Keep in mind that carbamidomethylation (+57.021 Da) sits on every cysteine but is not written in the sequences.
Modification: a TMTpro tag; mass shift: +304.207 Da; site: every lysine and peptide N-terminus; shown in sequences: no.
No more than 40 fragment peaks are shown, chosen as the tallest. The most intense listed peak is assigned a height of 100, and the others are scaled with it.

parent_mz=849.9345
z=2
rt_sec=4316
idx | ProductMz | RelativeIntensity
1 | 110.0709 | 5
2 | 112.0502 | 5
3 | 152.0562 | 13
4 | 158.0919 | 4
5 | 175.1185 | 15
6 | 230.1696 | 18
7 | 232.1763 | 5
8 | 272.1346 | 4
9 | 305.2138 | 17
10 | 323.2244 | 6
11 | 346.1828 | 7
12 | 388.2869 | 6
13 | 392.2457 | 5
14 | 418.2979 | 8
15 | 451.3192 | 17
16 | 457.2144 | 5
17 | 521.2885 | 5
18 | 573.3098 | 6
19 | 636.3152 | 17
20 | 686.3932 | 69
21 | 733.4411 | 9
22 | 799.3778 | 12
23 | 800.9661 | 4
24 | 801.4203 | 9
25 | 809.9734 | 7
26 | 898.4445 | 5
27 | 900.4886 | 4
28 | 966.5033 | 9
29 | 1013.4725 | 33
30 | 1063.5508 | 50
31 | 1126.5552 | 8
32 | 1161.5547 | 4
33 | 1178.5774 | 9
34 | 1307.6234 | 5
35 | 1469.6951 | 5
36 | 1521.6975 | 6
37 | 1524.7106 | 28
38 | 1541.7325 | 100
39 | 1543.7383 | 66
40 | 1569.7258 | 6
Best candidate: SEDYVDIVQGNR (99%)
Mods: only the fixed ones
Monoisotopic mass: 1697.8545 Da
Error: -0.0 ppm
Share of listed intensity explained: 47%
Bonds covered: 9 of 11
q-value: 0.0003
Protein: Procollagen-lysine,2-oxoglutarate 5-dioxygenase 2 (Plod2, Q9R0B9)
Residues: 441-452
Explained peaks:
y1	175.1185
y3	346.1828
y5	573.3098
y6	686.3932
y7	801.4203
y8	900.4886
y9	1063.5508
y10	1178.5774
y11	1307.6234
b1	392.2457
b2	521.2885
b3	636.3152
b4	799.3778
b5	898.4445
b6	1013.4725
b7	1126.5552
y1-NH3	158.0919
y2-NH3	272.1346
y4-NH3	457.2144
y10-NH3	1161.5547
whole tag	305.2138

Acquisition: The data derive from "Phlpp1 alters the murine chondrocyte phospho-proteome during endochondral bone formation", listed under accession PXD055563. The sample comes from Mus musculus. Experimental condition: material: chondrocytes; extract: phosphopeptide enriched (Fe-NTA); fraction: 02. Digested with trypsin. Source instrument: Orbitrap Fusion Lumos.